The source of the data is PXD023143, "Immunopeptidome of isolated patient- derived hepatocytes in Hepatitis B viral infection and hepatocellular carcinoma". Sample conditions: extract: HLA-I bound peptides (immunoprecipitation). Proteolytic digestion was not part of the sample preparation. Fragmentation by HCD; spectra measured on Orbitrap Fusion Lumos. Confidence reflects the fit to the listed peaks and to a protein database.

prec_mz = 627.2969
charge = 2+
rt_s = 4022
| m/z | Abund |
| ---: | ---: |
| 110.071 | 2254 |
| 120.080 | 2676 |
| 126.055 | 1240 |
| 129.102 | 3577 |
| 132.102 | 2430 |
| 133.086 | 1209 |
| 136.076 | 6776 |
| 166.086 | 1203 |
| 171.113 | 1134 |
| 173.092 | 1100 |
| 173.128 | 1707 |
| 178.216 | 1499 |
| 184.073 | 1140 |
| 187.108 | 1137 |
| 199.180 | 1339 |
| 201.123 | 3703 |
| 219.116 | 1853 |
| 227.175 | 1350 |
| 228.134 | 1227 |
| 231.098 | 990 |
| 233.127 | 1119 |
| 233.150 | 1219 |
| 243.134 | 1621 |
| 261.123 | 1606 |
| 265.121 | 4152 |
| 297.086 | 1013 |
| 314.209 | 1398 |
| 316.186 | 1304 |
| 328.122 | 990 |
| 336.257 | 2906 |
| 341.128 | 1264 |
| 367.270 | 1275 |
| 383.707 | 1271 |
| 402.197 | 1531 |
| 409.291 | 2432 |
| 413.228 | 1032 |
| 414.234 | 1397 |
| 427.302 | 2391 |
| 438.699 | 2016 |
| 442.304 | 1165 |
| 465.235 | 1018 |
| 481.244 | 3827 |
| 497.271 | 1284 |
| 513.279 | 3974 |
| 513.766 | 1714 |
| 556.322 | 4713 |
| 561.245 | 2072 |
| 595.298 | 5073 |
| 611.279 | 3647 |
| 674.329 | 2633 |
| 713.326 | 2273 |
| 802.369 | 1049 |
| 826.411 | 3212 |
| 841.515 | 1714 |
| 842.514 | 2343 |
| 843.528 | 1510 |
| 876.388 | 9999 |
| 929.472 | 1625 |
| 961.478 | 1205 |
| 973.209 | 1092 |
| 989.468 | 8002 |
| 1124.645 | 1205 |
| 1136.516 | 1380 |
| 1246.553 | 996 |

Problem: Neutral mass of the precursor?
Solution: 1252.579 Da, obtained as 2 × (m/z − 1.00728).

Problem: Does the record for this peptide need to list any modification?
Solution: Yes, specifically oxidation on M9.

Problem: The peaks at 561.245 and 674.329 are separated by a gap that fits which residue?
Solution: Observed 113.084, residue mass 113.084, matched to leucine or isoleucine (L/I).

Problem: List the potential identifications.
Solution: YPYHLSDIM[Oxidation]V
Match confidence: very strong, 99%

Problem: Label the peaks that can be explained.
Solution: Imm-H at 110.071, Imm-Y at 136.076, y2-CH4SO at 201.123, a2 at 233.127, b2 at 261.123, y2 at 265.121, y3-CH4SO at 314.209, b7²⁺ at 438.699, b4 at 561.245, parent-CH4SO²⁺ at 595.298, b5 at 674.329, int PYHLSD at 713.326, b7 at 876.388, y8-CH4SO at 929.472, a8 at 961.478, b8 at 989.468, b9 at 1136.516